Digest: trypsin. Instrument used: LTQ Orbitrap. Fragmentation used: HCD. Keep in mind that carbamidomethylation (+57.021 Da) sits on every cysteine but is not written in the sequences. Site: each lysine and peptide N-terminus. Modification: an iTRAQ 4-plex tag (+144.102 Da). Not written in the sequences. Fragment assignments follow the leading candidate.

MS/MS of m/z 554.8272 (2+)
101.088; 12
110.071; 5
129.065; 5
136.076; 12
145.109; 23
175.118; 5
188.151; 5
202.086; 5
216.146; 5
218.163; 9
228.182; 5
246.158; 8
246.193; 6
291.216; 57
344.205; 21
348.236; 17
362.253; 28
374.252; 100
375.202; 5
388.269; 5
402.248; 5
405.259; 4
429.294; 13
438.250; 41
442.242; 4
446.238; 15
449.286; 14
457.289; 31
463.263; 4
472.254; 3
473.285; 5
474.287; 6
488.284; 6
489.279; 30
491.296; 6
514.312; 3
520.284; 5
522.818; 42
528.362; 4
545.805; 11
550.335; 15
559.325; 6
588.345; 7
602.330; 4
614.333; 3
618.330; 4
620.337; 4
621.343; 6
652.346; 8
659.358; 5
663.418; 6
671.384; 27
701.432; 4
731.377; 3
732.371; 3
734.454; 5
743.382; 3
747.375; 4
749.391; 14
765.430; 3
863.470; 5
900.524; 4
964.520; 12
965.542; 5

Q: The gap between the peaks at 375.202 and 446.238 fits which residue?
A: For a gap of 71.036, the match is alanine (A), with residue mass 71.037.

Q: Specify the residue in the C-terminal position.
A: K = lysine.

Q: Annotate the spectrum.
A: 291.216 -> y1 | 362.253 -> y2 | 145.109 -> intact tag | 550.335 -> y4 | 446.238 -> b3 | 449.286 -> y3 | 218.163 -> a1 | 246.158 -> b1 | 559.325 -> b4 | 663.418 -> y5 | 375.202 -> b2 | 734.454 -> y6

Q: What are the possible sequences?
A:
  TEALTSAK - confident, 99%